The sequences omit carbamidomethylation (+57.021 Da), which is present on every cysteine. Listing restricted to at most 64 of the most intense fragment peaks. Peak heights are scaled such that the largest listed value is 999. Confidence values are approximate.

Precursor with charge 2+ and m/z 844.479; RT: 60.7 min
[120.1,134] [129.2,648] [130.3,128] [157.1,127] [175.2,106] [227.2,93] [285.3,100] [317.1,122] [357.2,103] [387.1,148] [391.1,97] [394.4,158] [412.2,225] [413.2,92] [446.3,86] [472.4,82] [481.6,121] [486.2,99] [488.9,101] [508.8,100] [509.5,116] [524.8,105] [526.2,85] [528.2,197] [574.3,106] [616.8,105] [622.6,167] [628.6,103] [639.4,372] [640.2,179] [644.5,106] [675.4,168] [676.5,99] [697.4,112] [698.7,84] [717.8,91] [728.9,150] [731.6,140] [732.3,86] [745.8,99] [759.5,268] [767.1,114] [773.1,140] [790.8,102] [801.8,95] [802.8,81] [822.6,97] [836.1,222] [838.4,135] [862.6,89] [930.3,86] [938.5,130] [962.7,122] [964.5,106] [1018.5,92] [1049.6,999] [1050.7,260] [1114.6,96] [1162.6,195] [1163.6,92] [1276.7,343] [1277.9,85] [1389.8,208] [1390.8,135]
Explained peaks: 120.1 -> imm. F, 157.1 -> y1-H2O, 175.2 -> y1, 317.1 -> y3, 412.2 -> b4, 526.2 -> b5, 639.4 -> b6, 640.2 -> b6+i, 759.5 -> y14^2, 838.4 -> y8, 1049.6 -> y10, 1050.7 -> y10+i, 1162.6 -> y11, 1163.6 -> y11+i, 1276.7 -> y12, 1389.8 -> y13, 1390.8 -> y13+i
Best hit: GLKLNLPNTTFTAAAR 0.99
Formula: C75H126N22O22
Monoisotopic mass: 1686.9417 Da
Explained intensity: 41%
Bond coverage: 8 of 15
Neutral mass: 1686.943 Da
Stretches of unproven order: G1-L2, P7-N8, T9-A13

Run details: organism=Methylorubrum extorquens PA1. Sample details: strain: PA1; material: bacterial cells. The protease used was trypsin. Acquisition details: instrument Orbitrap Fusion, fragmentation HCD. Fragment masses are of low resolution, good to about 0.5 m/z.